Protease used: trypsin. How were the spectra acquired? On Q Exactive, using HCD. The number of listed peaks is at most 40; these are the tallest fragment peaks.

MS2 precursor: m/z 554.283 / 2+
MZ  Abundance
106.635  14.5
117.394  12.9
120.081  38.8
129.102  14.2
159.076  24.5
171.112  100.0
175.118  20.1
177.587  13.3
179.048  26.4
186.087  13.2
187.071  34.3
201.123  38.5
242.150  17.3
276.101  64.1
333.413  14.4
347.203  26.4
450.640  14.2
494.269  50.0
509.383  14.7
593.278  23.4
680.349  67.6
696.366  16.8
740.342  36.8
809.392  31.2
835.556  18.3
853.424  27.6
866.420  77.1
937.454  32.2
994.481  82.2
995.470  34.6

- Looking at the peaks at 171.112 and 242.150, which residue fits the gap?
  The spacing comes out at 71.038. That corresponds to alanine (A), residue mass 71.037.

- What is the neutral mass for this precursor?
  By the relation M = (m/z − 1.00728) × 2, M is 1106.551 Da.

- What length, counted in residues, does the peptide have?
  Length: 10 residues.

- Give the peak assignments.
  175.118 is y1, 347.203 is y3, 494.269 is y4, 680.349 is y5, 809.392 is y6, 866.420 is y7, 937.454 is y8, 994.481 is y9, 171.112 is b2, 242.150 is b3, 159.076 is int GE-CO, 186.087 is int GAG, 187.071 is int GE, 120.081 is imm. F

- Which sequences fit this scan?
  1) LGAGEWFTAR: 99%
Apparently also in the isolation window: DIKPQNIIFSEETK [z=3] - 593.278 is y5, 696.366 is b6, 740.342 is y6, 853.424 is y7